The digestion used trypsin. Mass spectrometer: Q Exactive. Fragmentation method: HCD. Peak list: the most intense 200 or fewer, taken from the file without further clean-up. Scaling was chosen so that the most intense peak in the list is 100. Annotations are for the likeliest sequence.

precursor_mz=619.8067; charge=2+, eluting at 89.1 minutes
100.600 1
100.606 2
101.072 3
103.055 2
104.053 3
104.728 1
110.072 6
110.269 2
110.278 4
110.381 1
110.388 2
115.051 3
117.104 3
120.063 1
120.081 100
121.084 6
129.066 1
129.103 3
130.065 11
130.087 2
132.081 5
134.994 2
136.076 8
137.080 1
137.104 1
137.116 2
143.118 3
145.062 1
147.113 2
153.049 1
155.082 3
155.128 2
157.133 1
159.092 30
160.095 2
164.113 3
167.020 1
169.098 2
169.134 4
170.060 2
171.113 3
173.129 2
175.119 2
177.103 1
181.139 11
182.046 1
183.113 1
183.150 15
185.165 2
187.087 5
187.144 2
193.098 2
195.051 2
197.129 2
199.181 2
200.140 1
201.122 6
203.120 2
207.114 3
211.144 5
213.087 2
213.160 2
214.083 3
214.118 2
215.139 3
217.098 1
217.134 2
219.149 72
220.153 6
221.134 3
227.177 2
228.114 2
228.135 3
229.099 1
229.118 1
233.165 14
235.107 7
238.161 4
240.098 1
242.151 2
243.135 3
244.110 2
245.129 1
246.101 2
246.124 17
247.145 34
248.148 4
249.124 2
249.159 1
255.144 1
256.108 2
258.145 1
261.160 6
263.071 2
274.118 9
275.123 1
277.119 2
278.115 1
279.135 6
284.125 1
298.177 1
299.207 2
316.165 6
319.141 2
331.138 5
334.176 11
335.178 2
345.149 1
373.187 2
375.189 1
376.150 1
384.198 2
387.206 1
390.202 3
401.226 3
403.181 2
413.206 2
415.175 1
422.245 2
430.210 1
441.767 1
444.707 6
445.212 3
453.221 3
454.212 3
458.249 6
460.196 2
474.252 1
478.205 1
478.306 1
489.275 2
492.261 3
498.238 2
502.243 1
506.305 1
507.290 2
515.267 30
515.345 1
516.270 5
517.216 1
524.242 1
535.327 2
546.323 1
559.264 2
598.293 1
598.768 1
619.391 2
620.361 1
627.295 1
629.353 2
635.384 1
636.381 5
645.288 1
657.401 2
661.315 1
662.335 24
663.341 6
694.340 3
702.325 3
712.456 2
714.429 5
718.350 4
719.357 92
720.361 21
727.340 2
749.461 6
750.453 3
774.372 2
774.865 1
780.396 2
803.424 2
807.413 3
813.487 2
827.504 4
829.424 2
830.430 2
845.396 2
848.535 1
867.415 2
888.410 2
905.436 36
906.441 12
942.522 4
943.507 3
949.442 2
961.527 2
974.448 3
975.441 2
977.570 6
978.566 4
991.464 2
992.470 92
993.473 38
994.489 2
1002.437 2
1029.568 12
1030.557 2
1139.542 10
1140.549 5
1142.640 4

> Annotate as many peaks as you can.
y1 (181.139), y2 (238.161), y3 (401.226), y4 (458.249), y5 (515.267), y6 (662.335), y7 (719.357), y8 (905.436), y8(2+) (453.221), y9 (992.470), y10 (1139.542), b2 (247.145), b3 (334.176), y1-NH3 (164.113), y2-NH3 (221.134), y3-NH3 (384.198), y5-NH3 (498.238), y7-NH3 (702.325), y8-NH3 (888.410), y8-NH3(2+) (444.707), b3-H2O (316.165), b4-H2O (502.243), b5-H2O (559.264), a2 (219.149), GG internal (115.051), FS-CO internal (207.114), FS-H2O internal (217.098), FS internal (235.107), WG internal (244.110), SW-CO internal (246.124), SW-H2O internal (256.108), SW internal (274.118), GGY internal (278.115), GFGG internal (319.141), SWG internal (331.138), imm. F (120.081), imm. Y (136.076), imm. W (159.092), imm. F+i (121.084), imm. Y+i (137.080), imm. W+i (160.095), a2+i (220.153), b2+i (248.148), SW internal+i (275.123), b3+i (335.178), y8-NH3(2+)+i (445.212), y5+i (516.270), y6+i (663.341), y7+i (720.361), y8+i (906.441), y9+i (993.473), y10+i (1140.549)

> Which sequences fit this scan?
VFSWGFGGYGR(+6.02)
Confidence: secure, 99%

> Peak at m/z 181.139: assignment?
m/z 181.139 = y1; the last residue (R), charge 1+.

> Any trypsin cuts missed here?
Zero missed sites.